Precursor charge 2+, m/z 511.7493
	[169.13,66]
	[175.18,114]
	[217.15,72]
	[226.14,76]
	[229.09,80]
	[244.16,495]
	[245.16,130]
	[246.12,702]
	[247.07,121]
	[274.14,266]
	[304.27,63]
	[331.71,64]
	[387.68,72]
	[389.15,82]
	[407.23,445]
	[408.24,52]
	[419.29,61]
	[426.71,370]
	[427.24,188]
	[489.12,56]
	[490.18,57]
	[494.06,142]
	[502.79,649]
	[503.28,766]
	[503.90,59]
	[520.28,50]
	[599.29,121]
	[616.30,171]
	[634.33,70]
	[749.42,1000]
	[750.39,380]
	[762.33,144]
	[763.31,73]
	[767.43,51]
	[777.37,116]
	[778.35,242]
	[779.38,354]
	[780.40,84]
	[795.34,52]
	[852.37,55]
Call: C[+57.0215]IDNIYPK 99%
Modifications: carbamidomethylation on C1
Molecular formula: C45H71N11O14S
Monoisotopic mass: 1021.4903 Da
Mass error: -6.1 ppm
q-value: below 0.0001
Source protein: HTH La-type RNA-binding domain-containing protein (AB1Y20_000339, A0AB34K7Y3)
Taxon: Prymnesium parvum
Order not fixed by the main ion series: C1-I2, P7-K8
Annotation: 244.16 y2; 407.23 y3; 520.28 y4; 634.33 y5; 749.42 y6; 274.14 b2; 389.15 b3; 616.30 b5; 779.38 b6; 226.14 y2-H2O; 599.29 b5-NH3; 762.33 b6-NH3; 246.12 a2; 502.79 precursor-H2O 2+; 408.24 y3 M+1; 750.39 y6 M+1; 763.31 b6-NH3 M+1; 780.40 b6 M+1

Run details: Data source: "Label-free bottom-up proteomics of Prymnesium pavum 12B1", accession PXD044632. Origin (species): Prymnesium parvum. Sample details: strain: 12B1; material: lyophilized cell pellet; extract: tryptic peptides (urea/SDS lysate). Proteins were digested with trypsin. Spectra from Orbitrap Fusion, fragmentation method CID. Fragments were measured at unit resolution, so match them within 0.5 m/z.